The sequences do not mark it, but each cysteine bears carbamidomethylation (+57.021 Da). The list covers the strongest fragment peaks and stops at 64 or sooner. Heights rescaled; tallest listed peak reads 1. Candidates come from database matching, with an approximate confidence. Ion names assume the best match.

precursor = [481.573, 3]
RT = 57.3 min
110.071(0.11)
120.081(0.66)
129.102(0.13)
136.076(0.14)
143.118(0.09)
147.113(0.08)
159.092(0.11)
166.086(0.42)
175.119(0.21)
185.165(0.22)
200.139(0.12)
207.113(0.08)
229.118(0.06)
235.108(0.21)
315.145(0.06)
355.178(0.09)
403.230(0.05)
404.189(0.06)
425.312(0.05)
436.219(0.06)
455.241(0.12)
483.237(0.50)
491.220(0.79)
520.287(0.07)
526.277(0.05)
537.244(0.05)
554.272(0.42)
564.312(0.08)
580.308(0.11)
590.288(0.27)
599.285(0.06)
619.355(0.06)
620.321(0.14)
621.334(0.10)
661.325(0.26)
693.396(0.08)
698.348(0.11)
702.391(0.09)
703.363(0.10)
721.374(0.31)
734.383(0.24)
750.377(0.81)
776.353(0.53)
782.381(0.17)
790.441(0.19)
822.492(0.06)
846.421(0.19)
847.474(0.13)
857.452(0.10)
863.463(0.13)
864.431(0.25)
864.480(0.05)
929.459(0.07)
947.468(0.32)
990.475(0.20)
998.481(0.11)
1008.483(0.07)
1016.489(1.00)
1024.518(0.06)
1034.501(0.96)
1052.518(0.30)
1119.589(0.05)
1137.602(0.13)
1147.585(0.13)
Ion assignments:
- y1 +R, 175.12
- y3 +ND, 404.19
- y4 +S, 491.22
- y5 +V, 590.29
- y6 +A, 661.33
- y7 +D, 776.35
- b3 +PAW, 355.18
- b4 +Q, 483.24
- b5 +A, 554.27
- b7 +ID, 782.38
- y8-H2O(2+), 436.22
- b5-NH3, 537.24
- a4, 455.24
- a5, 526.28
- W immonium, 159.09
Rank 1: PAWQAIDAVSNDR, probability 0.99
PTMs: none | Chemical formula: C62H95N19O21 | Calculated monoisotopic mass: 1441.6950 Da | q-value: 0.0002 | Precursor neutral mass: 1441.697 Da | Order not fixed by the main ion series: P1-W3, N11-D12

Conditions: Enzyme: trypsin. These spectra were measured on Orbitrap Exploris 480.